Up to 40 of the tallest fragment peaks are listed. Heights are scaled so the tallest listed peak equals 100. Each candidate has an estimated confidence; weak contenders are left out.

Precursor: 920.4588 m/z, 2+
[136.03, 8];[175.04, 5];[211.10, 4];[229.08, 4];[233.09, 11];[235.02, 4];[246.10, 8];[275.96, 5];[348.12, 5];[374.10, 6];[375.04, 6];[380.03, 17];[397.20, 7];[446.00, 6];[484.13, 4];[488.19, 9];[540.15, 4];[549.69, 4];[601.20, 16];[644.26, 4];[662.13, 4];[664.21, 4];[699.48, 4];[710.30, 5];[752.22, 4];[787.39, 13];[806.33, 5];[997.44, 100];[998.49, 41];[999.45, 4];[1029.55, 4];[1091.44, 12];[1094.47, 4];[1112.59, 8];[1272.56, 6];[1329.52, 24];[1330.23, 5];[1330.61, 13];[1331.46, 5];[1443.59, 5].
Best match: YSFLGC(+57.02)DPLWILEAR
Estimated confidence: 99%
Modified residues: carbamidomethylation on C6
Intensity explained: 69%
From protein: Anthranilate synthase component 1 (trpE, Q10Y36)
Protein's organism: Trichodesmium erythraeum
Measured neutral mass: 1838.903 Da
Order not fixed by the main ion series: Y1-L4, P8-L9
Peaks accounted for:
- y1, 175.04
- y2-NH3, 229.08
- b2-H2O, 233.09
- y2, 246.10
- y3, 375.04
- b3-H2O, 380.03
- y4, 488.19
- a5, 540.15
- y5, 601.20
- b6-H2O, 710.30
- y6, 787.39
- y8, 997.44
- y8 isotope, 998.49
- y9-H2O, 1094.47
- y9, 1112.59
- y10, 1272.56
- y11, 1329.52

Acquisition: Organism: Trichodesmium erythraeum IMS101. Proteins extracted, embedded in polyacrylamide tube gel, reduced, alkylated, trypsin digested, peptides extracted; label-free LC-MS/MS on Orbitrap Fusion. Conditions of this sample: strain: IMS101. Cleaved with trypsin. These spectra were measured on Orbitrap Fusion. The fragment scans are low resolution (about ±0.5 m/z).